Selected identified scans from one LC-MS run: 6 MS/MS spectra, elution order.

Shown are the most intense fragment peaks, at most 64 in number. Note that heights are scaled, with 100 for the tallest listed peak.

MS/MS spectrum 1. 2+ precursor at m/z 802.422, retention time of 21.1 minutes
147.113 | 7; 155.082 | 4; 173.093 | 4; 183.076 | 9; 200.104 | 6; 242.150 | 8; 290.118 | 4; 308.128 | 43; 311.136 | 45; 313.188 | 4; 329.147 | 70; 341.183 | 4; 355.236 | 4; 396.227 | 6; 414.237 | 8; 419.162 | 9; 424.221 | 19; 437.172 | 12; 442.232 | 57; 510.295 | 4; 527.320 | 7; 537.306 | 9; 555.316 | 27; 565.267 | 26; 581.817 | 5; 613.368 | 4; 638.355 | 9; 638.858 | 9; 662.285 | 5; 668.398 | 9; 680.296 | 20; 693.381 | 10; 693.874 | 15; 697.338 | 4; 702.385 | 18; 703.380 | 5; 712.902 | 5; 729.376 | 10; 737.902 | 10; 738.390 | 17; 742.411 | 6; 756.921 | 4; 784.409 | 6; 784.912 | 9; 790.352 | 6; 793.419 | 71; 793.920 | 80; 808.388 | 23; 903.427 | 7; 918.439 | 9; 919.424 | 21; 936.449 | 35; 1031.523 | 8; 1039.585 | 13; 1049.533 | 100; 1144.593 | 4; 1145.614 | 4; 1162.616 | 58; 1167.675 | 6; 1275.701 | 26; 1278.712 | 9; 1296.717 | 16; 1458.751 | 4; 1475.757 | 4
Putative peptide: EAQLIIQKDKEC[+58.0055]K
P(correct): 90%
Ion assignments:
- y1, 147.113
- a2, 173.093
- b2-H2O, 183.076
- int AQ, 200.104
- int QL, 242.150
- y2-H2O, 290.118
- y2, 308.128
- b3-H2O, 311.136
- int AQL, 313.188
- b3, 329.147
- int QLI, 355.236
- a4, 414.237
- y3-H2O, 419.162
- b4-H2O, 424.221
- y3, 437.172
- b4, 442.232
- a5, 527.320
- b5-H2O, 537.306
- b5, 555.316
- y4, 565.267
- y9²⁺, 581.817
- y10²⁺, 638.355
- y10²⁺ M+1, 638.858
- y5-H2O, 662.285
- b6, 668.398
- y5, 680.296
- y11-H2O²⁺, 693.381
- y11-NH3²⁺, 693.874
- y11²⁺, 702.385
- b12²⁺, 729.376
- y12²⁺, 737.902
- precursor-H2O²⁺, 793.419
- precursor-H2O²⁺ M+1, 793.920
- y6, 808.388
- y7-H2O, 918.439
- y7-NH3, 919.424
- y7, 936.449
- y8-H2O, 1031.523
- b9, 1039.585
- y8, 1049.533
- y9, 1162.616
- b10, 1167.675
- y10, 1275.701
- b11-H2O, 1278.712
- b11, 1296.717

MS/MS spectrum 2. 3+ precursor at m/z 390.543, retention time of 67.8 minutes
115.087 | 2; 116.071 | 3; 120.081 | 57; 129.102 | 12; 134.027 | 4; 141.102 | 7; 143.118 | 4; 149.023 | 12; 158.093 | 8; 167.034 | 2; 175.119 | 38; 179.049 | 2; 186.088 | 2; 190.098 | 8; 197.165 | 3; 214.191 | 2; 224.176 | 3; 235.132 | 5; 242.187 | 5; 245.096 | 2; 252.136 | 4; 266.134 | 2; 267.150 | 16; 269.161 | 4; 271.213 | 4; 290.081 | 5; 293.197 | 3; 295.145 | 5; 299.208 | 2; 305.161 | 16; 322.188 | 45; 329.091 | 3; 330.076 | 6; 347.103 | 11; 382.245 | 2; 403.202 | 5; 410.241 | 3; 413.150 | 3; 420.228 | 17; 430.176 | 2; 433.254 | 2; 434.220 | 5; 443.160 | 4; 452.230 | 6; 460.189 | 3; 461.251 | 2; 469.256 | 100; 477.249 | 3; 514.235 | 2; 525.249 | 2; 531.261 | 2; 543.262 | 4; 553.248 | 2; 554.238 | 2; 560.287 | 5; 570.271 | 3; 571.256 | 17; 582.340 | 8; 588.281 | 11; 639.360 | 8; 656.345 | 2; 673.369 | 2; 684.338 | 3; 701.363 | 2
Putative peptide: KLC[+58.0055]QGLFFR
P(correct): 90%
Ion assignments:
- Imm-F, 120.081
- y1-NH3, 158.093
- y1, 175.119
- int QG, 186.088
- a2, 214.191
- b2-H2O, 224.176
- y3²⁺, 235.132
- b2, 242.187
- b4²⁺, 266.134
- int FF-CO, 267.150
- int C[+58.0055]Q, 290.081
- int FF, 295.145
- y2-NH3, 305.161
- y2, 322.188
- int C[+58.0055]QG, 347.103
- b3, 403.202
- y3-NH3, 452.230
- int LC[+58.0055]QG, 460.189
- y3, 469.256
- b4-NH3, 514.235
- b4, 531.261
- a5, 560.287
- b5-H2O, 570.271
- b5-NH3, 571.256
- y4, 582.340
- b5, 588.281
- y5, 639.360
- a6, 673.369
- b6-NH3, 684.338
- b6, 701.363

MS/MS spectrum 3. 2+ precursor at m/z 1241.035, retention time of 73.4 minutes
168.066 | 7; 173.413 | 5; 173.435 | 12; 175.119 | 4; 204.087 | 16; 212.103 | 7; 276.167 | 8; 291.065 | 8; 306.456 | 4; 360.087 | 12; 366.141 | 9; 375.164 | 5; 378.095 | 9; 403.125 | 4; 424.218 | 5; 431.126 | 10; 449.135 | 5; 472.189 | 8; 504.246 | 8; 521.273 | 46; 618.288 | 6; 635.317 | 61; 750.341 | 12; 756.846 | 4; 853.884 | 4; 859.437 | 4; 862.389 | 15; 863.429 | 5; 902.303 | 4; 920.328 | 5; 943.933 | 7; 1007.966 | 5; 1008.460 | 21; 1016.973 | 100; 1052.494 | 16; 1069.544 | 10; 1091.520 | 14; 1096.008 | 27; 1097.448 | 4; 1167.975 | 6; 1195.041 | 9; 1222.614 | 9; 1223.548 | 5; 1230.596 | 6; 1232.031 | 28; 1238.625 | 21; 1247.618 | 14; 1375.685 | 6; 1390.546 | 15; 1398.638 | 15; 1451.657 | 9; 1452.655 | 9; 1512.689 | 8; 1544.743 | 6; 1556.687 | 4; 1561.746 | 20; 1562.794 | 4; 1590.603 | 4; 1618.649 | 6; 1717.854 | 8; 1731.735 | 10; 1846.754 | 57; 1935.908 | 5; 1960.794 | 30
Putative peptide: C[+58.0055]ESAPGC[+58.0055]GVWQRPMIDNPNYK
P(correct): 90%
Ion assignments:
- int NP, 212.103
- b2, 291.065
- b3-H2O, 360.087
- int PNY, 375.164
- b3, 378.095
- y3, 424.218
- b4-H2O, 431.126
- b4, 449.135
- int PGC[+58.0055]GV, 472.189
- y4-NH3, 504.246
- y4, 521.273
- y5-NH3, 618.288
- y5, 635.317
- y6, 750.341
- y14²⁺, 859.437
- y7, 863.429
- b9-H2O, 902.303
- y17-H2O²⁺, 1007.966
- y17-NH3²⁺, 1008.460
- y17²⁺, 1016.973
- y18²⁺, 1052.494
- y9, 1091.520
- y19²⁺, 1096.008
- b20²⁺, 1167.975
- y10-NH3, 1230.596
- precursor-H2O²⁺, 1232.031
- y10, 1247.618
- y11, 1375.685
- b12, 1390.546
- y12-NH3, 1544.743
- y12, 1561.746
- b14, 1618.649
- y14, 1717.854
- b15, 1731.735
- b16, 1846.754
- y16, 1935.908
- b17, 1960.794

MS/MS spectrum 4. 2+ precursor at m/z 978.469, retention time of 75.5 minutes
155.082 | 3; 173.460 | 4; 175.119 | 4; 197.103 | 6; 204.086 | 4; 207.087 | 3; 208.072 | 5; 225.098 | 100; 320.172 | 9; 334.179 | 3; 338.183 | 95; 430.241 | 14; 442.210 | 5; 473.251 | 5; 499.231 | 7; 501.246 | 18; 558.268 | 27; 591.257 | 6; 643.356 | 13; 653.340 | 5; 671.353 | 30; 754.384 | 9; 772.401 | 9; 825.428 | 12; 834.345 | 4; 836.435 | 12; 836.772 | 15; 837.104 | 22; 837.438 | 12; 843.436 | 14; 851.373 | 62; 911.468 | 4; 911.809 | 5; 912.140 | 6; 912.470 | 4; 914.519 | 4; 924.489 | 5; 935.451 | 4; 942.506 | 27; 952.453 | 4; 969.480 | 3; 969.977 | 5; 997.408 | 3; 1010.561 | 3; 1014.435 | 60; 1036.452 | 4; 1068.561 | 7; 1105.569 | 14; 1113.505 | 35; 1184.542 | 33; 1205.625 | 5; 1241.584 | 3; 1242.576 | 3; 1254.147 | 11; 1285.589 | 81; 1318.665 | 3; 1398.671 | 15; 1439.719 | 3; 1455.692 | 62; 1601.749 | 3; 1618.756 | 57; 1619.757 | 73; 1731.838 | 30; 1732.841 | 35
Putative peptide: SHLYGITAVYPYC[+58.0055]PTGR
P(correct): 90%
Ion assignments:
- y1, 175.119
- a2, 197.103
- b2-H2O, 207.087
- b2, 225.098
- b3-H2O, 320.172
- int LYG, 334.179
- b3, 338.183
- y4, 430.241
- a4, 473.251
- b4, 501.246
- b5, 558.268
- y5, 591.257
- a6, 643.356
- b6-H2O, 653.340
- b6, 671.353
- b7-H2O, 754.384
- b7, 772.401
- b8-H2O, 825.428
- y7-NH3, 834.345
- b8, 843.436
- y7, 851.373
- a9, 914.519
- b9-H2O, 924.489
- b9, 942.506
- y8-NH3, 997.408
- y8, 1014.435
- b10, 1105.569
- y9, 1113.505
- y10, 1184.542
- y11, 1285.589
- y12, 1398.671
- y13, 1455.692
- y14, 1618.756
- y14 M+1, 1619.757
- y15, 1731.838
- y15 M+1, 1732.841

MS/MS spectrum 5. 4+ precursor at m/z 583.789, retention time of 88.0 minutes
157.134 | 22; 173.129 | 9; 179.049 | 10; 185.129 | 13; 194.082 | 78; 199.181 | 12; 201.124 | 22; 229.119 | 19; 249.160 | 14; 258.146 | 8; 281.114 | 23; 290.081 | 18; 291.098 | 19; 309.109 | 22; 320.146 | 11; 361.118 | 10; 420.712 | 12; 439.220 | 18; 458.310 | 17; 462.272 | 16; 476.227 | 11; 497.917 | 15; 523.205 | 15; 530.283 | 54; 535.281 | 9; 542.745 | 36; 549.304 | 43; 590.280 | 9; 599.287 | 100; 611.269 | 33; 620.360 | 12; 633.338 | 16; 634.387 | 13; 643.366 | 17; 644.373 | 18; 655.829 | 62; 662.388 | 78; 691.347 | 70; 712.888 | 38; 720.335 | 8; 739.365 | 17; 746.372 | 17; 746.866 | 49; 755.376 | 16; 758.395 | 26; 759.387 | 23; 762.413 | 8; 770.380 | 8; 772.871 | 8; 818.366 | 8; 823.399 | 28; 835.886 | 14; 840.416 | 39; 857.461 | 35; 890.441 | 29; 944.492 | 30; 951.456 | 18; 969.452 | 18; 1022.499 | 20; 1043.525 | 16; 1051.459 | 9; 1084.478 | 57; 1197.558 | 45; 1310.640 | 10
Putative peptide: KYGISLC[+58.0055]QAILDETKGDYEK
P(correct): 90%
Ion assignments:
- int AI-CO, 157.134
- int IS-CO, 173.129
- int AI, 185.129
- int IS, 201.124
- int LD, 229.119
- y2-H2O, 258.146
- int C[+58.0055]Q, 290.081
- int C[+58.0055]QA, 361.118
- y7²⁺, 420.712
- y3, 439.220
- b4, 462.272
- y9²⁺, 542.745
- b5, 549.304
- y10-H2O²⁺, 590.280
- y10²⁺, 599.287
- y5, 611.269
- a6, 634.387
- b6-H2O, 644.373
- y11²⁺, 655.829
- b6, 662.388
- y12²⁺, 691.347
- y6, 739.365
- y13-H2O²⁺, 746.372
- b13²⁺, 746.866
- y13²⁺, 755.376
- b7, 823.399
- y14²⁺, 835.886
- y7, 840.416
- b8, 951.456
- y8, 969.452
- b9, 1022.499
- y9, 1084.478
- y10, 1197.558
- y11, 1310.640

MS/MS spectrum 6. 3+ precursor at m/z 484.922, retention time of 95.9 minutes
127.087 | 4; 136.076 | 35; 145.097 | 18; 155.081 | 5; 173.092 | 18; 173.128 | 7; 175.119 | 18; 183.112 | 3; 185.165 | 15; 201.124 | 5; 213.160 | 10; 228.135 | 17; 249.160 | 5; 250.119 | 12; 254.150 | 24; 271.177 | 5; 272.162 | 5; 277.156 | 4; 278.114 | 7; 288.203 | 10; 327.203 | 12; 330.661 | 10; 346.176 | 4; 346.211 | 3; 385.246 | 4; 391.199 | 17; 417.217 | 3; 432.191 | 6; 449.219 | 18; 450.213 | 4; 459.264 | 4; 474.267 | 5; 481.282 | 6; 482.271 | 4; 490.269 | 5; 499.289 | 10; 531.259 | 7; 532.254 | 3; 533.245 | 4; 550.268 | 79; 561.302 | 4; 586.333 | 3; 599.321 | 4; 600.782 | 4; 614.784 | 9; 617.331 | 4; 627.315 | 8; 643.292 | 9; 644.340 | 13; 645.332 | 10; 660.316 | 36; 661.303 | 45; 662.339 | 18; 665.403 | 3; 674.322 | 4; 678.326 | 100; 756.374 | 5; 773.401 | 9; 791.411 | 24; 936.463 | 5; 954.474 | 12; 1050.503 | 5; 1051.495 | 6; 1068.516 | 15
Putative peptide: ATVLNYLQTC[+58.0055]IR
P(correct): 90%
Ion assignments:
- Imm-Y, 136.076
- a2, 145.097
- b2-H2O, 155.081
- b2, 173.092
- int TV-CO, 173.128
- y1, 175.119
- int TV-H2O, 183.112
- int VL-CO, 185.165
- int TV, 201.124
- int VL, 213.160
- int LN, 228.135
- int YL-CO, 249.160
- int NY-CO, 250.119
- b3-H2O, 254.150
- y2-NH3, 271.177
- b3, 272.162
- int YL, 277.156
- int NY, 278.114
- y2, 288.203
- int VLN, 327.203
- y5-H2O²⁺, 330.661
- b4, 385.246
- int LNY, 391.199
- y3-NH3, 432.191
- y3, 449.219
- b5-H2O, 481.282
- int VLNY, 490.269
- b5, 499.289
- y4-H2O, 532.254
- y4-NH3, 533.245
- y4, 550.268
- b6-H2O, 644.340
- b6-NH3, 645.332
- y5-H2O, 660.316
- y5-NH3, 661.303
- y5, 678.326
- y6-H2O, 773.401
- y6, 791.411
- y7-H2O, 936.463
- y7, 954.474
- y8-H2O, 1050.503
- y8-NH3, 1051.495
- y8, 1068.516

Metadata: Species: Mus musculus. The sample: material: placental extracellular vesicles; time: embryonic day 10.5; extract: size exclusion chromatography EVs, gel band. Proteins were digested with trypsin. Measurements were performed with Orbitrap Fusion as the instrument.